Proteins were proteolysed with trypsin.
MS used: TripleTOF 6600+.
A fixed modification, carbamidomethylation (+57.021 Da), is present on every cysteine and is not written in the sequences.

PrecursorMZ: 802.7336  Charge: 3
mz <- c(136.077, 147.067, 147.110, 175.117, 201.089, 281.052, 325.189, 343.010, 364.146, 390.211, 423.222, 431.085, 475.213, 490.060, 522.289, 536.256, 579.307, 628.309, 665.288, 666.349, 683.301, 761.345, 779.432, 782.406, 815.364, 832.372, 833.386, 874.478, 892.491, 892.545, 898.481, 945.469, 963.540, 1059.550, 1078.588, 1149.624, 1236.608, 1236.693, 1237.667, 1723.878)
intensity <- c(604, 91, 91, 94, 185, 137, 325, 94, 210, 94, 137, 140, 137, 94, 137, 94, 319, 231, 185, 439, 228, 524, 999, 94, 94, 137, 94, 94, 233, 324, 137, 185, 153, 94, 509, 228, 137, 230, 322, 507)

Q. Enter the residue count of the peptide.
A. A total of 22 residues.

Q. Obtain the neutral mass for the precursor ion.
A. Subtract 1.00728 from the m/z and multiply the result by 3: 2405.179 Da.

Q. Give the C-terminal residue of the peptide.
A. That is lysine (K).

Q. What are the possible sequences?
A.
  AEYFTAPLNYSADAILSGVFEK (confidence 99%)

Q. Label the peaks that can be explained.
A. [(136.077, "Imm-Y"), (147.110, "y1"), (201.089, "b2"), (364.146, "b3"), (390.211, "y7^2+"), (423.222, "y3"), (522.289, "y4"), (579.307, "y5"), (665.288, "b6-H2O"), (666.349, "y6"), (683.301, "b6"), (779.432, "y7"), (963.540, "y9"), (1078.588, "y10"), (1149.624, "y11"), (1723.878, "y16")]

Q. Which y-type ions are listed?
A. y1, y3, y4, y5, y6, y7, y9, y10, y11 and y16.

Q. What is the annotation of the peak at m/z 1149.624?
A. What appears at m/z 1149.624 is y11, namely the last 11 residues (ADAILSGVFEK), charge 1+.